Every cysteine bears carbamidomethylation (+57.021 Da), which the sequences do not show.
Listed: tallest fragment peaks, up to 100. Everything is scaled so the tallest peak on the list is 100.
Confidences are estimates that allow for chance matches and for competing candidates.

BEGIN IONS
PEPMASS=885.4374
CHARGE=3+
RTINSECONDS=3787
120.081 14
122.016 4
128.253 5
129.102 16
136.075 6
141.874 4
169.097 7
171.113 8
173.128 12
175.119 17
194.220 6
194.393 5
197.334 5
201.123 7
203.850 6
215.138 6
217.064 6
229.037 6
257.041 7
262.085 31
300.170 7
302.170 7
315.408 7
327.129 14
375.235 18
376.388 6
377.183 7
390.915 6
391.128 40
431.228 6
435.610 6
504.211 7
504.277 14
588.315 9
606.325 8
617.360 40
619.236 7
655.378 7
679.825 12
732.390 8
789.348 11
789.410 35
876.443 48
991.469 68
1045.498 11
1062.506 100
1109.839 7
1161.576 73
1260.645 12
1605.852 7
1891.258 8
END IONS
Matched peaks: 175.119 (y1 +R), 375.235 (y3 +SI), 504.277 (y4 +E), 617.360 (y5 +I), 732.390 (y6 +D), 789.410 (y7 +G), 876.443 (y8 +S), 991.469 (y9 +D), 1062.506 (y10 +A), 1161.576 (y11 +V), 1260.645 (y12 +V), 262.085 (b2 +M[Oxidation]N), 391.128 (b3 +E), 504.211 (b4 +L), 619.236 (b5 +D), 789.348 (b7 +GI), 1045.498 (b9 +KQ), 327.129 (b3-CH4SO), 171.113 (int. GI), 173.128 (int. TV-CO), 201.123 (int. TV), 302.170 (int. TTV), 377.183 (int. QFT), 120.081 (immonium F)
Suggested sequence: M[Oxidation]NELDGIKQFTTVVADSGDIESIR
How sure: near certain
Modified residues: oxidation on M1; Calculated monoisotopic mass: 2653.2905 Da; Precursor error: -0.1 ppm; Backbone bonds with an ion: 17 of 23; Source protein: Transaldolase A (talA, P0A869); Protein positions: 1-24; Species: Escherichia coli; Neutral mass: 2653.290 Da; Residues the ladder does not order: M1-N2, G6-I7, K8-Q9, F10-T12, S22-I23

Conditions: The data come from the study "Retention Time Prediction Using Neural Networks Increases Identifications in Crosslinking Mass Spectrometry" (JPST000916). The biological material was derived from Escherichia coli. E. coli K-12 lysate SEC-fractionated, crosslinked with DSS, pooled, reduced/alkylated, LysC/trypsin digested, SCX and hSAX fractionated; nano-RP C18 50 cm LC, Q Exactive HF (or Fusion Lumos), top10 stepped-HCD, precursors z=3-6. Recorded for this sample: material: Fanconi anaemia monoubiquitin ligase complex; extract: SCX fractionation; fraction: SCX 25 to 28. The sample was digested using trypsin.